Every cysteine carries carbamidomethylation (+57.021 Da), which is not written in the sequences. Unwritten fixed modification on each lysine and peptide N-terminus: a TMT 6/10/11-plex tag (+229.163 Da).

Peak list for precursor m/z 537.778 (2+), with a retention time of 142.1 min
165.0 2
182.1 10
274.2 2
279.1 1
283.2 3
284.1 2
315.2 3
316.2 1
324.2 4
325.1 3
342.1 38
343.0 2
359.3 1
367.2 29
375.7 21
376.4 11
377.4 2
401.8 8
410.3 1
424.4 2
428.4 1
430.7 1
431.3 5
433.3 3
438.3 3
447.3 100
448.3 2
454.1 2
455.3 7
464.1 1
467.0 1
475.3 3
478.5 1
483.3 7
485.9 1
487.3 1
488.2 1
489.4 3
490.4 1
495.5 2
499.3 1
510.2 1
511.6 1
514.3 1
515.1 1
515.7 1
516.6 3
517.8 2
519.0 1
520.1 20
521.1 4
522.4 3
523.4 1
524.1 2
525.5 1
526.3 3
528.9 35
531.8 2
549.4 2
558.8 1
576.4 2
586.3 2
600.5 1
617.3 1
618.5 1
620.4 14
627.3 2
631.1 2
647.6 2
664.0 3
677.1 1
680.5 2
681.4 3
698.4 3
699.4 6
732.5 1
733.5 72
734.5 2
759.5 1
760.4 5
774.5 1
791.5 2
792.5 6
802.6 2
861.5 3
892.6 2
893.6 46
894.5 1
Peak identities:
182.1: y1 +Y
342.1: y2 +C
455.3: y3 +L
526.3: y4 +A
620.4: b4
733.5: b5 +L
893.6: b6 +C
324.2: y2-H2O
438.3: y3-NH3
431.3: b2-NH3
528.9: precursor-H2O++
734.5: b5 iso1
894.5: b6 iso1
Putative peptide: AFTALCY [98%]
PTMs: only the fixed ones | Explained intensity: 42% | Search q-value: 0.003 | Source protein: Periodic tryptophan protein 2 homolog (PWP2, Q15269) | Position in protein: 607-613 | Observed mass: 1073.541 Da | Stretches of unproven order: A1-T3

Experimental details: The sample was prepared from Homo sapiens. The enzyme used for digestion was trypsin. The measurements used Orbitrap Fusion Lumos as the mass spectrometer and CID for fragmentation. The fragment scans are low resolution (about ±0.5 m/z).